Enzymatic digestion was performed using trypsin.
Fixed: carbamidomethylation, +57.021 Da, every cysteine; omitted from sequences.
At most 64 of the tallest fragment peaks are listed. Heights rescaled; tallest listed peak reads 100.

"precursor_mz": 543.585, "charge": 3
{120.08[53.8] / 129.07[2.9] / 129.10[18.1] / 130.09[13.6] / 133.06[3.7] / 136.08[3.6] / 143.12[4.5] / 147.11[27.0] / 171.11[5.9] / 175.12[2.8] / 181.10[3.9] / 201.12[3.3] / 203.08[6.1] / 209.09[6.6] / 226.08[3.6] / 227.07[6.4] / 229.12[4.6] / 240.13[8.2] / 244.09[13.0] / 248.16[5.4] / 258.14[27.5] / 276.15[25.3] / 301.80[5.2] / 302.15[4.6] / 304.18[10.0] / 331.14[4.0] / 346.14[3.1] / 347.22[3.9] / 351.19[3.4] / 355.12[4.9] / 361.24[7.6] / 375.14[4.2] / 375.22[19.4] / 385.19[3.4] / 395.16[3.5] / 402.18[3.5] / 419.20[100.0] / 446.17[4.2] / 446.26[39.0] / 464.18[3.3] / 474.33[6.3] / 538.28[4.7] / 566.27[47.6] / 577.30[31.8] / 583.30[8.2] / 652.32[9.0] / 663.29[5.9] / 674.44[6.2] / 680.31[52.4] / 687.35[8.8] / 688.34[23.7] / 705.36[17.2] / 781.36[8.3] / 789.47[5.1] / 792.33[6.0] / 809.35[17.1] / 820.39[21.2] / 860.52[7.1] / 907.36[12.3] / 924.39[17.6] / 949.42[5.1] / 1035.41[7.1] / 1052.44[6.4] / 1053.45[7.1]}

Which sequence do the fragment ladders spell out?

Taking the precursor at m/z 543.585 with its charge of 3+, we get a neutral mass of 1627.733 Da.

Series: y; read from: C-terminus; start: water plus a proton (19.018):
y1 147.11: +128.09 = K
y2 276.15: +129.04 = E
y3 375.22: +99.07 = V
y4 446.26: +71.04 = A
y5 577.30: +131.04 = M
y6 705.36: +128.06 = Q
y7 820.39: +115.03 = D
y8 949.42: +129.03 = E
Remainder from the last y ion to MH+: 679.32 = unidentified residues

Stepping through the b ions from the N-terminus, beginning from a proton (1.007):
b2 304.18: +303.17 = a gap that may be F + R (this step gives no order)
b3 419.20: +115.02 = D
b4 566.27: +147.07 = F
b5 680.31: +114.04 = N
b6 809.35: +129.04 = E
b7 924.39: +115.04 = D
b8 1052.44: +128.05 = Q

That gives <gap 303.17>DFNEDQMAVEK; these steps do not settle the rest.

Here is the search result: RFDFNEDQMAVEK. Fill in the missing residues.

RF accounts for the 303.17 gap (calc. 303.170).
Its calculated mass is 1627.730 Da, and the precursor gives 1627.733.

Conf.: 0.99
Peak labels:
imm. F: 120.08
y1-H2O: 129.10
y1-NH3: 130.09
internal AV-CO: 143.12
y1: 147.11
internal AV: 171.11
internal VE-CO: 201.12
internal MA: 203.08
internal NE-H2O: 226.08
internal VE: 229.12
internal NE: 244.09
y2-H2O: 258.14
y2: 276.15
internal MAV: 302.15
b2: 304.18
internal QMA: 331.14
y3: 375.22
b3-NH3: 402.18
b3: 419.20
internal DQMA: 446.17
y4: 446.26
a4: 538.28
b4: 566.27
y5: 577.30
a5: 652.32
y11 2+: 663.29
b5: 680.31
y6-H2O: 687.35
y6-NH3: 688.34
y6: 705.36
a6: 781.36
b6-NH3: 792.33
b6: 809.35
y7: 820.39
b7-NH3: 907.36
b7: 924.39
y8: 949.42
b8-NH3: 1035.41
b8: 1052.44